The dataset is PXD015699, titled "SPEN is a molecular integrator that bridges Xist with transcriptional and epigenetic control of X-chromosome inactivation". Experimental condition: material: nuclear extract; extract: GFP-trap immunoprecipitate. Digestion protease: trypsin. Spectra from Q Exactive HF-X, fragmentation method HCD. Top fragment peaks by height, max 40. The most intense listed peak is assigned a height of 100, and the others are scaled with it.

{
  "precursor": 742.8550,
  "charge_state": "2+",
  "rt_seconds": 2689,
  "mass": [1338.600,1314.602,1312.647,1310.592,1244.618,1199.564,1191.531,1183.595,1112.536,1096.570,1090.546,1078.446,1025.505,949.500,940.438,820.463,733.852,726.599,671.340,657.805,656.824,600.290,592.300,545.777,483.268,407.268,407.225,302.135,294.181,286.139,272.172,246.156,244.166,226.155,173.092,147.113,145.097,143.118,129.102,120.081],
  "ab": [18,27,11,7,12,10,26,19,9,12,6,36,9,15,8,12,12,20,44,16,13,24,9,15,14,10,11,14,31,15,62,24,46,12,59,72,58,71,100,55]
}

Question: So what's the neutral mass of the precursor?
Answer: Computed: 1483.695 Da. Method: (m/z − 1.00728) × 2.

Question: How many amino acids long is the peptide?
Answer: The peptide has 13 residues.

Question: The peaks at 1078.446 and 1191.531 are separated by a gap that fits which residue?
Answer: The residue mass of leucine or isoleucine (L/I) is 113.084, which matches the gap of 113.085.

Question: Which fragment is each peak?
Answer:
m/z 147.113: y1
m/z 294.181: y2
m/z 407.268: y3
m/z 1025.505: y8
m/z 1112.536: y9
m/z 1199.564: y10
m/z 600.290: y10++
m/z 1314.602: y11
m/z 657.805: y11++
m/z 286.139: b3
m/z 1078.446: b10
m/z 1191.531: b11
m/z 1338.600: b12
m/z 129.102: y1-H2O
m/z 143.118: a2
m/z 733.852: p-H2O++
m/z 302.135: internal VDS
m/z 120.081: imm. F

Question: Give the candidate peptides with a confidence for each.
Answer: AVDSSSMREDLFK
Match confidence: confident, 99%

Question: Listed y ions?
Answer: y1, y2, y3, y8, y9, y10 and y11.

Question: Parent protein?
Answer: Transcription elongation regulator 1 (Tcerg1, Q8CGF7), residues 831 to 843.

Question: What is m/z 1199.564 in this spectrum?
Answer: The annotation at m/z 1199.564 is y10, which stands for the last 10 residues (SSSMREDLFK), charge 1+.